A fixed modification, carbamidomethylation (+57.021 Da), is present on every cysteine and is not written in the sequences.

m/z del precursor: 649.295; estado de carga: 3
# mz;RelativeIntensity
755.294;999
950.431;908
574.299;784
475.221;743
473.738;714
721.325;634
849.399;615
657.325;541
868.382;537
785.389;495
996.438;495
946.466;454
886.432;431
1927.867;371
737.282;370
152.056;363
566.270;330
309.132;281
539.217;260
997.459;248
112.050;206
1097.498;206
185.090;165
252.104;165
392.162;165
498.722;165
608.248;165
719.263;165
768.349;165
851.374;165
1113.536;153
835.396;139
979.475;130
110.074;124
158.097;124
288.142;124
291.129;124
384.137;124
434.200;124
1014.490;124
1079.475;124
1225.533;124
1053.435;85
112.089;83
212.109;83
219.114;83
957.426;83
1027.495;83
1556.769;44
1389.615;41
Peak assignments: 475.221 = y4, 574.299 = y5 +V, 721.325 = y6 +M[Oxidation], 849.399 = y7 +Q, 950.431 = y8 +T, 309.132 = b3 +NGH, 539.217 = b5 +TE, 755.294 = b7 +SE, 868.382 = b8 +L, 996.438 = b9 +Q, 498.722 = b9(2+), 1097.498 = b10 +T, 1225.533 = b11 +Q, 785.389 = y7-CH4SO, 886.432 = y8-CH4SO, 1014.490 = y9-CH4SO, 1389.615 = y12-H2O, 392.162 = b4-H2O, 608.248 = b6-H2O, 737.282 = b7-H2O, 1079.475 = b10-H2O, 110.074 = imm(H)
Best match: NGHTESELQTQM[Oxidation]VGNER (prob. 0.99)
Mods: oxidation on M12; Formula: C76H124N26O32S; Explained intensity: 61%; Cleavages seen: 9 of 16; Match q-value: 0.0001

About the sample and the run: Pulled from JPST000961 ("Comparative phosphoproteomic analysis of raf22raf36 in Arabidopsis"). Biological source: Arabidopsis thaliana. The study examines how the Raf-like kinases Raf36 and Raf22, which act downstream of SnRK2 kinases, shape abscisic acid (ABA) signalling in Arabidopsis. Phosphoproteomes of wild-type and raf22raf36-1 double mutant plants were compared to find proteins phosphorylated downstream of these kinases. The proteins were cleaved with trypsin. The measurements were made on TripleTOF 5600.